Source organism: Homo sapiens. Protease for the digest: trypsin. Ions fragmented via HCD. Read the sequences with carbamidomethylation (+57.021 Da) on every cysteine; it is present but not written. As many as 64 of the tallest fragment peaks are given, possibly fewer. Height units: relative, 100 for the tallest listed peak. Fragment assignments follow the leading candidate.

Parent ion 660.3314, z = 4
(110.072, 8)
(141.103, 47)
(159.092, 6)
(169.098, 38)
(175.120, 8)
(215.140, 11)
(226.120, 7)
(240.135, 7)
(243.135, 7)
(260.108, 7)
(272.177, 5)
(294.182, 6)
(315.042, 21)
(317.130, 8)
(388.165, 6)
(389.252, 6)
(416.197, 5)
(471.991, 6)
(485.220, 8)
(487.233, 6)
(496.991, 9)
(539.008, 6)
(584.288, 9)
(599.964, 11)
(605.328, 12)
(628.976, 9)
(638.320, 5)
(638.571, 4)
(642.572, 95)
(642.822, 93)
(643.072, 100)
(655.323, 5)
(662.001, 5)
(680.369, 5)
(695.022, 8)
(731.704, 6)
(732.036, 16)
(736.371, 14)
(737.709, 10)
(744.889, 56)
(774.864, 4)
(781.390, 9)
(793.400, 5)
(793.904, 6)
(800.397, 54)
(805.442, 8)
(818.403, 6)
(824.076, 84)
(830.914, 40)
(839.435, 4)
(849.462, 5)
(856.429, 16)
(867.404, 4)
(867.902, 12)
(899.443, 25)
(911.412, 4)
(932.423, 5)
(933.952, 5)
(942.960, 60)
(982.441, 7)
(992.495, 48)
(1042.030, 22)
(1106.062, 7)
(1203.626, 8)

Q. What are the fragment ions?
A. 643.072 is y23++++ iso2; 642.572 is y23++++; 642.822 is y23++++ iso1; 824.076 is y22+++; 942.960 is y16++; 744.889 is y12++; 800.397 is y21+++; 992.495 is y17++; 141.103 is a2+; 830.914 is y14++; 169.098 is b2+; 899.443 is y15++; 1042.030 is y18++; 856.429 is y23+++; 736.371 is y6+; 605.328 is y5+; 599.964 is y15+++; 215.140 is int. TL; 737.709 is y19+++; 584.288 is int. PAGMQV; 628.976 is y16+++; 781.390 is y20+++; 317.130 is int. GMQ; 695.022 is y18+++; 485.220 is int. PAGMQ; 175.120 is y1+; 110.072 is Imm-H; 1203.626 is y10+; 226.120 is int. PAG; 240.135 is b3+; 260.108 is int. MQ; 1106.062 is y19++; 388.165 is int. AGMQ; 159.092 is Imm-W; 389.252 is y3+; 793.904 is y13-H2O++ iso1; 655.323 is b7+; 793.400 is y13-H2O++; 416.197 is int. GMQV; 933.952 is y16-H2O++; 662.001 is y17+++; 849.462 is y7+; 680.369 is y11++

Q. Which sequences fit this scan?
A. APAGMQVVSHGDERPAWLMSETLR
Confidence: 0.99